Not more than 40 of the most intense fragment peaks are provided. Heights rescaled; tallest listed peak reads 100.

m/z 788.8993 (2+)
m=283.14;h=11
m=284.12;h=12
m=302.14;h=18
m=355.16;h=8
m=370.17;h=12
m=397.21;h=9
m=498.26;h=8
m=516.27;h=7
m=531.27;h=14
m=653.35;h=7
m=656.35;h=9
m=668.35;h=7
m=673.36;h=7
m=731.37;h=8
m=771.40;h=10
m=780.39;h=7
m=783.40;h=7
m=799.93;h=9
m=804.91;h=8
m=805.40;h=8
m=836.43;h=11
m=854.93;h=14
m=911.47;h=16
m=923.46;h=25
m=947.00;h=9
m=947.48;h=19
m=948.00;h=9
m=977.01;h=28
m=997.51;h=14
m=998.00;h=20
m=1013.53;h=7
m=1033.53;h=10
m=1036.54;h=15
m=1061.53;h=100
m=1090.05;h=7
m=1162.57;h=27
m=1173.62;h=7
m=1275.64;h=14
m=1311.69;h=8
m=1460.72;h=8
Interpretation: AETLTPEEFAAIER
Confidence in the match: about even, 60%
Neutral mass: 1575.784 Da
Interpreted peaks: 1061.53 y(9), 1162.57 y(10) +T, 302.14 b(3) +AET, 516.27 b(5) +LT, 284.12 b(3)-H2O, 397.21 b(4)-H2O, 498.26 b(5)-H2O, 780.39 prec-NH3^2

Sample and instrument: Source organism: Myxococcus xanthus DK 1622. Conditions of this sample: strain: DK1622 background; material: cells. For digestion, trypsin was used. The instrument was Orbitrap Exploris 480, and the fragmentation method was HCD.